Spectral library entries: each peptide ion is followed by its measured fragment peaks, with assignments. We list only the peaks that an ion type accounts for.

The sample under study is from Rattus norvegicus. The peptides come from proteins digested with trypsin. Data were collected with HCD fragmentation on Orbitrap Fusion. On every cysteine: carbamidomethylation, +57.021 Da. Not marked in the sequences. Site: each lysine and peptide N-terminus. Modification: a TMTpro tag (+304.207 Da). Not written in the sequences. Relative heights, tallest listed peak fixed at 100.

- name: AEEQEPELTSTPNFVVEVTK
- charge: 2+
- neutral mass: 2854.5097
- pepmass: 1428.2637
m=199.108 h=5 = int(TP); m=212.103 h=20 = int(PN); m=227.103 h=15 = int(EP);
m=305.214 h=23 = intact tag; m=340.187 h=11 = int(PEL); m=348.257 h=19 = a1;
m=359.172 h=35 = int(PNF); m=376.252 h=41 = b1; m=441.234 h=7 = int(PELT);
m=451.320 h=52 = y1; m=458.240 h=24 = int(PNFV); m=460.218 h=6 = int(TPNF);
m=477.299 h=14 = a2; m=505.294 h=48 = b2; m=552.368 h=51 = y2;
m=557.307 h=7 = int(PNFVV); m=606.342 h=12 = a3; m=634.337 h=54 = b3;
m=651.436 h=35 = y3; m=686.350 h=8 = int(PNFVVE); m=734.401 h=14 = a4;
m=762.395 h=56 = b4; m=762.468 h=9 = y4-H2O; m=780.478 h=38 = y4;
m=863.442 h=21 = a5; m=873.429 h=4 = b5-H2O; m=874.434 h=4 = b5-H2O M+1;
m=879.546 h=19 = y5; m=891.437 h=100 = b5; m=978.615 h=10 = y6;
m=988.489 h=4 = b6; m=1117.534 h=24 = b7; m=1230.617 h=10 = b8;
m=1313.656 h=6 = b9-H2O; m=1331.660 h=7 = b9; m=1336.777 h=8 = y9;
m=1337.780 h=12 = y9 M+1
Certainty: very high

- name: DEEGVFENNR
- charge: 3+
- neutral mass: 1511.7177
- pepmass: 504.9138
m=120.081 h=100 = immonium F; m=158.093 h=9 = y1-NH3; m=175.119 h=34 = y1;
m=249.124 h=14 = int(FE-CO); m=272.136 h=13 = y2-NH3; m=277.119 h=10 = int(FE);
m=289.162 h=4 = y2; m=305.215 h=40 = intact tag; m=386.179 h=10 = y3-NH3;
m=392.247 h=58 = a1; m=403.206 h=30 = y3; m=420.242 h=71 = b1;
m=514.238 h=5 = y4-H2O; m=521.290 h=15 = a2; m=532.249 h=37 = y4;
m=549.285 h=45 = b2; m=650.333 h=8 = a3; m=678.327 h=31 = b3;
m=679.316 h=45 = y5; m=735.349 h=51 = b4; m=835.411 h=4 = y7
Certainty: very high

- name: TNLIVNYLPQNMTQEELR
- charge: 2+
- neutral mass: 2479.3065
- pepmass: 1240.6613
m=136.076 h=4 = immonium Y; m=158.092 h=6 = y1-NH3; m=175.119 h=23 = y1;
m=226.119 h=9 = int(PQ); m=228.135 h=5 = int(NL); m=288.203 h=26 = y2;
m=305.215 h=14 = intact tag; m=340.162 h=16 = int(PQN); m=378.267 h=9 = a1;
m=406.262 h=29 = b1; m=417.246 h=10 = y3; m=471.202 h=8 = int(PQNM);
m=492.309 h=7 = a2; m=520.305 h=77 = b2; m=546.288 h=4 = y4;
m=572.249 h=4 = int(PQNMT); m=605.394 h=57 = a3; m=633.389 h=100 = b3;
m=700.309 h=4 = int(PQNMTQ); m=718.477 h=17 = a4; m=728.462 h=5 = b4-H2O;
m=746.473 h=65 = b4; m=775.392 h=7 = y6; m=817.541 h=5 = a5;
m=845.542 h=28 = b5; m=959.585 h=18 = b6; m=1020.478 h=7 = y8;
m=1021.480 h=8 = y8 M+1; m=1122.646 h=15 = b7; m=1228.562 h=7 = y10-NH3;
m=1245.588 h=42 = y10; m=1246.590 h=55 = y10 M+1; m=1358.669 h=8 = y11;
m=1359.676 h=10 = y11 M+1; m=1635.784 h=7 = y13; m=1734.841 h=6 = y14
Certainty: very high

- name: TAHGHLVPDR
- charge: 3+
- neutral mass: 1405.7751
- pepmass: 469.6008
m=157.109 h=2 = y1-H2O; m=158.093 h=15 = y1-NH3; m=167.093 h=24 = int(HG-CO);
m=175.119 h=100 = y1; m=185.092 h=3 = int(PD-CO); m=195.088 h=25 = int(HG);
m=209.104 h=2 = int(AH); m=213.087 h=9 = int(PD); m=223.156 h=8 = int(HL-CO);
m=251.150 h=9 = int(HL); m=273.120 h=8 = y2-NH3; m=305.215 h=7 = intact tag;
m=307.683 h=8 = b3^2; m=308.172 h=16 = int(GHL); m=336.194 h=3 = b4^2;
m=350.219 h=5 = int(HLV); m=370.173 h=25 = y3-NH3; m=378.267 h=3 = a1;
m=387.199 h=31 = y3; m=404.724 h=10 = b5^2; m=406.263 h=30 = b1;
m=407.241 h=3 = int(GHLV); m=449.305 h=6 = a2; m=459.289 h=3 = b2-H2O;
m=477.300 h=36 = b2; m=486.268 h=27 = y4; m=586.364 h=13 = a3;
m=599.352 h=29 = y5; m=614.359 h=15 = b3; m=671.381 h=20 = b4;
m=736.411 h=9 = y6; m=793.431 h=14 = y7
Certainty: very high

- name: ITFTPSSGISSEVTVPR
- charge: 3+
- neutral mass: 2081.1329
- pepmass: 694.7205
m=120.081 h=41 = immonium F; m=143.118 h=10 = int(GI-CO); m=157.097 h=22 = int(PS-CO);
m=158.093 h=7 = y1-NH3; m=167.082 h=18 = int(PS-H2O); m=171.113 h=6 = int(GI);
m=175.119 h=33 = y1; m=183.113 h=7 = int(IS-H2O); m=185.092 h=19 = int(PS);
m=201.124 h=11 = int(IS); m=217.082 h=9 = int(SE); m=254.114 h=16 = int(PSS-H2O);
m=255.145 h=51 = y2-NH3; m=258.145 h=7 = int(SGI); m=272.124 h=5 = int(PSS);
m=272.172 h=78 = y2; m=286.104 h=10 = int(SSE-H2O); m=304.114 h=9 = int(SSE);
m=305.215 h=19 = intact tag; m=329.146 h=12 = int(PSSG); m=371.241 h=21 = y3;
m=390.304 h=29 = a1; m=418.299 h=76 = b1; m=472.289 h=30 = y4;
m=501.336 h=24 = b2-H2O; m=519.347 h=70 = b2; m=571.357 h=39 = y5;
m=638.421 h=20 = a3; m=648.405 h=20 = b3-H2O; m=666.416 h=69 = b3;
m=700.400 h=15 = y6; m=739.468 h=15 = a4; m=749.453 h=25 = b4-H2O;
m=767.463 h=100 = b4; m=787.432 h=30 = y7; m=856.454 h=5 = y8-H2O;
m=874.464 h=78 = y8; m=987.550 h=9 = y9; m=1044.571 h=15 = y10;
m=1045.573 h=15 = y10 M+1; m=1095.603 h=12 = b8; m=1096.605 h=13 = b8 M+1;
m=1131.603 h=12 = y11; m=1132.605 h=16 = y11 M+1; m=1218.634 h=9 = y12;
m=1315.686 h=6 = y13
Certainty: very high

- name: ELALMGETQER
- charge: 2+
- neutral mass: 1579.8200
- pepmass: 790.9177
m=158.093 h=20 = y1-NH3; m=175.119 h=100 = y1; m=187.071 h=8 = int(GE);
m=230.114 h=17 = int(TQ); m=258.108 h=7 = int(QE); m=270.108 h=6 = int(GET-H2O);
m=287.135 h=14 = y2-NH3; m=288.119 h=5 = int(GET); m=304.162 h=10 = y2;
m=305.215 h=33 = intact tag; m=318.112 h=5 = int(MGE); m=406.263 h=21 = a1;
m=415.194 h=9 = y3-NH3; m=432.221 h=12 = y3; m=434.257 h=59 = b1;
m=519.347 h=7 = a2; m=533.268 h=62 = y4; m=547.341 h=28 = b2;
m=618.379 h=69 = b3; m=702.307 h=6 = y6-NH3; m=703.468 h=9 = a4;
m=719.332 h=22 = y6; m=731.463 h=59 = b4; m=850.373 h=21 = y7;
m=862.504 h=17 = b5; m=919.524 h=12 = b6; m=963.456 h=24 = y8;
m=1034.494 h=32 = y9; m=1048.567 h=12 = b7; m=1147.577 h=47 = y10
Certainty: very high